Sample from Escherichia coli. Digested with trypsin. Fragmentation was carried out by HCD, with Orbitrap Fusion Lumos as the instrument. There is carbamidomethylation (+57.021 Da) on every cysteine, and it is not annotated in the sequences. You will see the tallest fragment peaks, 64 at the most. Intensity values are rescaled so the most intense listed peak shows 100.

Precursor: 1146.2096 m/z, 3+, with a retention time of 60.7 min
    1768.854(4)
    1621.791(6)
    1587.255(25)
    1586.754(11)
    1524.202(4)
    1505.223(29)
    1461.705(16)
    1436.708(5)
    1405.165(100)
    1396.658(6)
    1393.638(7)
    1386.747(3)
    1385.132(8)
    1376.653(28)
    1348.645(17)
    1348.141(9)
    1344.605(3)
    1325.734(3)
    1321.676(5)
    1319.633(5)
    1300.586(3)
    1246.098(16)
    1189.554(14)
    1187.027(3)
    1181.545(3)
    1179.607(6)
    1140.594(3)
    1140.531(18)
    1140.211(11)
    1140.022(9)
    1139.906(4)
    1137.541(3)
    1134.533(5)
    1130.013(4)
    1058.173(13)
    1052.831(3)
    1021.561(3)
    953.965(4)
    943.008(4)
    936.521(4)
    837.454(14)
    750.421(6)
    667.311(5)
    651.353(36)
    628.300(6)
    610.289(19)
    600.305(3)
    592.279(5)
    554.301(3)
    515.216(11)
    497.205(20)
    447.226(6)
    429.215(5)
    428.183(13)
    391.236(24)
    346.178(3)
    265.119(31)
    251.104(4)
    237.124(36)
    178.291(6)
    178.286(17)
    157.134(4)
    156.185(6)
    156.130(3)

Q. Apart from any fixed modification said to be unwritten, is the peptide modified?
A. No modification to report.

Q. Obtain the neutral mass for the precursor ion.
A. That works out to 3435.607 Da: (m/z − 1.00728) × 3.

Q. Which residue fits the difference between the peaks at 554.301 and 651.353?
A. The observed gap, 97.052, agrees with the residue mass of proline (P), 97.053.

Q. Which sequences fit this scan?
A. TYYSIGGGFIVDEEHFGQDAANEVSVPYPFK (high)

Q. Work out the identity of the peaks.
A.
| m/z | ion |
|---|---|
| 237.124 | a2 |
| 251.104 | internal-YS |
| 265.119 | b2 |
| 391.236 | y3 |
| 428.183 | b3 |
| 447.226 | internal-SVPY |
| 497.205 | b4-H2O |
| 515.216 | b4 |
| 554.301 | y4 |
| 600.305 | a5 |
| 610.289 | b5-H2O |
| 628.300 | b5 |
| 651.353 | y5 |
| 667.311 | b6-H2O |
| 750.421 | y6 |
| 837.454 | y7 |
| 936.521 | y8 |
| 1058.173 | y29^3+ |
| 1140.022 | y20^2+ |
| 1140.211 | prec-H2O^3+ |
| 1140.531 | prec-NH3^3+ |
| 1179.607 | y10 |
| 1189.554 | y21^2+ |
| 1246.098 | y22^2+ |
| 1300.586 | b24^2+ |
| 1319.633 | y23^2+ |
| 1321.676 | y12 |
| 1348.141 | y24^2+ |
| 1348.645 | y24^2+ 13C |
| 1376.653 | y25^2+ |
| 1385.132 | b26-NH3^2+ |
| 1393.638 | b26^2+ |
| 1396.658 | y26-NH3^2+ |
| 1405.165 | y26^2+ |
| 1436.708 | y13 |
| 1461.705 | y27^2+ |
| 1505.223 | y28^2+ |
| 1586.754 | y29^2+ |
| 1587.255 | y29^2+ 13C |
| 1621.791 | y15 |
| 1768.854 | y16 |